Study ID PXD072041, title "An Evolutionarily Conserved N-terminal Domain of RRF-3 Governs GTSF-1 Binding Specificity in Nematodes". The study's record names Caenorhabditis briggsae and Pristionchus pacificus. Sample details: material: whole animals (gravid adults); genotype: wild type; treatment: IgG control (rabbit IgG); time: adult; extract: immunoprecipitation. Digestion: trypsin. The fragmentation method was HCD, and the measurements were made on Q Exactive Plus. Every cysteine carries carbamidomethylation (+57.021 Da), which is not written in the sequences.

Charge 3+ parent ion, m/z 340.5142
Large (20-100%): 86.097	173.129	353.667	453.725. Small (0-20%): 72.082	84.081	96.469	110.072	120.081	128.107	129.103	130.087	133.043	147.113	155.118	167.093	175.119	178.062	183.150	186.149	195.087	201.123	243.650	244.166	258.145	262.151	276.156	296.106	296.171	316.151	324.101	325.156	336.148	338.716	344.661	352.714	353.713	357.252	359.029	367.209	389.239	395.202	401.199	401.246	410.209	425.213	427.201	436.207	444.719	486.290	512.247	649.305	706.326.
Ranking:
* ISLGHSYSR (0.90)
* LSLGHSYSR (0.10)
Observed mass: 1018.521 Da
Order not fixed by the main ion series: none
Annotated peaks (top candidate): [(86.097, "imm(L/I)"), (110.072, "imm(H)"), (167.093, "int GH-CO"), (173.129, "a2"), (175.119, "y1"), (195.087, "int GH"), (201.123, "b2"), (258.145, "int SLG"), (262.151, "y2"), (316.151, "y5-H2O 2+"), (325.156, "y5 2+"), (344.661, "y6-H2O 2+"), (353.667, "y6 2+"), (395.202, "int SLGH"), (401.199, "y7-H2O 2+"), (410.209, "y7 2+"), (425.213, "y3"), (444.719, "y8-H2O 2+"), (453.725, "y8 2+"), (512.247, "y4"), (649.305, "y5"), (706.326, "y6")]